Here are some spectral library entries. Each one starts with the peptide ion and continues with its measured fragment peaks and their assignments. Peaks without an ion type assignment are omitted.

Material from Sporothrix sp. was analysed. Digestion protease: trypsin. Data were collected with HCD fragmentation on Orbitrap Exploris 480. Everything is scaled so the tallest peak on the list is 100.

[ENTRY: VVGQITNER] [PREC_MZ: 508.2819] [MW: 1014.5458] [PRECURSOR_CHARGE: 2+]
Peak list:
171.149 79% a2, 175.119 37% y1, 199.144 19% b2
519.252 21% y4, 632.338 26% y5, 817.416 100% y7
Match probability: 0.99

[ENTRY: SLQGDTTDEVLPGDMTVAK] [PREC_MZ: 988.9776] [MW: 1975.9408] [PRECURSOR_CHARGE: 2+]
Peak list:
129.103 18% y1-H2O, 147.113 13% y1, 173.129 27% a2
201.124 14% b2, 218.151 9% y2, 301.115 8% internal QGD
329.181 13% b3, 549.299 11% y5, 818.408 100% y8
931.497 34% y9, 1030.544 12% y10, 1159.615 12% y11
1274.631 10% y12, 1375.674 11% y13, 1476.742 9% y14
Match probability: 0.99